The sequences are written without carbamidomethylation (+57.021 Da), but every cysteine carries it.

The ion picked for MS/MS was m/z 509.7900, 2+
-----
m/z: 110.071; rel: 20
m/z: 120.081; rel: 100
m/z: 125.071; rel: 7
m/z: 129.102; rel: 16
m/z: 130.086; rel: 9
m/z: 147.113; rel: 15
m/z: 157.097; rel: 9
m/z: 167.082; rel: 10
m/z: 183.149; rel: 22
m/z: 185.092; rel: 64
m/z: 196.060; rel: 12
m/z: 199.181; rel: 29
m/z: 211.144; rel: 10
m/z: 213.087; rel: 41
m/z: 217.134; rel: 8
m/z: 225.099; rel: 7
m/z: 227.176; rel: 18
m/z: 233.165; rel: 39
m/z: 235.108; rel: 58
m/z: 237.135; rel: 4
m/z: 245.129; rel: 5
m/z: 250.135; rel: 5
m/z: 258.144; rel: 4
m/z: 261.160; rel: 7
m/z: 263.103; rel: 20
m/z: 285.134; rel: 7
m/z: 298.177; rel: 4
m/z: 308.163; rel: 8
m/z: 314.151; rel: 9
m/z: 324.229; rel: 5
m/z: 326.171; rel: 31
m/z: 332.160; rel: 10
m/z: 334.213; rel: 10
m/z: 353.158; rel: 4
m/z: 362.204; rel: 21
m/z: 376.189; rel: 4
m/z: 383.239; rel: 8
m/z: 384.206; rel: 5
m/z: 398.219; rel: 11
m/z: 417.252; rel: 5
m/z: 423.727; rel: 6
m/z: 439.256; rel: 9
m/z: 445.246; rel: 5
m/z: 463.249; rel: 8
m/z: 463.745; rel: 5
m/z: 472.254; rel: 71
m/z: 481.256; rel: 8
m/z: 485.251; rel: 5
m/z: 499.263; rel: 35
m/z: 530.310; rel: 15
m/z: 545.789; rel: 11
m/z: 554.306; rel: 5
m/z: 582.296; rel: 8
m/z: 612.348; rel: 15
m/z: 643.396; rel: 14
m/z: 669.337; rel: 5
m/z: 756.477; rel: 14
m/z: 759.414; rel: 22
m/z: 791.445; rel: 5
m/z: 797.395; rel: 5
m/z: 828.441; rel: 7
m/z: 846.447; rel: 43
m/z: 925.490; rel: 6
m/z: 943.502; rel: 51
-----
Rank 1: DFLIFHVK (high, 99%)
Modifications: none
Chemical formula: C51H75N11O11
Calculated mass: 1017.5648 Da
Mass error: +0.7 ppm
Intensity explained: 29%
Bonds covered: 5 of 7
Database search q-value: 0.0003
Measured neutral mass: 1017.565 Da
Order taken from the database: D1-F2, H6-V7
Explained peaks:
-----
m/z: 110.071; rel: 20; ann: imm. H
m/z: 120.081; rel: 100; ann: imm. F
m/z: 125.071; rel: 7; ann: unassigned
m/z: 129.102; rel: 16; ann: y1-H2O
m/z: 130.086; rel: 9; ann: y1-NH3
m/z: 147.113; rel: 15; ann: y1
m/z: 157.097; rel: 9; ann: unassigned
m/z: 167.082; rel: 10; ann: unassigned
m/z: 183.149; rel: 22; ann: unassigned
m/z: 185.092; rel: 64; ann: unassigned
m/z: 196.060; rel: 12; ann: unassigned
m/z: 199.181; rel: 29; ann: unassigned
m/z: 211.144; rel: 10; ann: unassigned
m/z: 213.087; rel: 41; ann: unassigned
m/z: 217.134; rel: 8; ann: unassigned
m/z: 225.099; rel: 7; ann: unassigned
m/z: 227.176; rel: 18; ann: unassigned
m/z: 233.165; rel: 39; ann: unassigned
m/z: 235.108; rel: 58; ann: a2
m/z: 237.135; rel: 4; ann: unassigned
m/z: 245.129; rel: 5; ann: unassigned
m/z: 250.135; rel: 5; ann: unassigned
m/z: 258.144; rel: 4; ann: unassigned
m/z: 261.160; rel: 7; ann: unassigned
m/z: 263.103; rel: 20; ann: b2
m/z: 285.134; rel: 7; ann: unassigned
m/z: 298.177; rel: 4; ann: unassigned
m/z: 308.163; rel: 8; ann: unassigned
m/z: 314.151; rel: 9; ann: unassigned
m/z: 324.229; rel: 5; ann: unassigned
m/z: 326.171; rel: 31; ann: unassigned
m/z: 332.160; rel: 10; ann: unassigned
m/z: 334.213; rel: 10; ann: unassigned
m/z: 353.158; rel: 4; ann: unassigned
m/z: 362.204; rel: 21; ann: unassigned
m/z: 376.189; rel: 4; ann: b3
m/z: 383.239; rel: 8; ann: y3
m/z: 384.206; rel: 5; ann: FHV internal
m/z: 398.219; rel: 11; ann: IFH internal
m/z: 417.252; rel: 5; ann: unassigned
m/z: 423.727; rel: 6; ann: unassigned
m/z: 439.256; rel: 9; ann: unassigned
m/z: 445.246; rel: 5; ann: unassigned
m/z: 463.249; rel: 8; ann: unassigned
m/z: 463.745; rel: 5; ann: unassigned
m/z: 472.254; rel: 71; ann: unassigned
m/z: 481.256; rel: 8; ann: unassigned
m/z: 485.251; rel: 5; ann: unassigned
m/z: 499.263; rel: 35; ann: unassigned
m/z: 530.310; rel: 15; ann: y4
m/z: 545.789; rel: 11; ann: unassigned
m/z: 554.306; rel: 5; ann: unassigned
m/z: 582.296; rel: 8; ann: unassigned
m/z: 612.348; rel: 15; ann: unassigned
m/z: 643.396; rel: 14; ann: y5
m/z: 669.337; rel: 5; ann: unassigned
m/z: 756.477; rel: 14; ann: y6
m/z: 759.414; rel: 22; ann: unassigned
m/z: 791.445; rel: 5; ann: unassigned
m/z: 797.395; rel: 5; ann: unassigned
m/z: 828.441; rel: 7; ann: unassigned
m/z: 846.447; rel: 43; ann: unassigned
m/z: 925.490; rel: 6; ann: unassigned
m/z: 943.502; rel: 51; ann: unassigned
-----
Further peaks fit a co-eluting peptide: DPILFPSFIHSQK (3+, m/z 510.28): 213.09 [b2]; 326.17 [b3]; 362.20 [y3]; 439.26 [b4]; 499.26 [y4]; 612.35 [y5]; 759.41 [y6]; 846.45 [y7]; 943.50 [y8]

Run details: Sample conditions: organism: Plasmodium falciparum; strain: NF54; extract: streptavidin pull-down of biotinylated proteins; method: nanoLC-MS/MS Orbitrap Exploris 480 DDA positive mode. Enzyme: trypsin. Method used for fragmentation: HCD.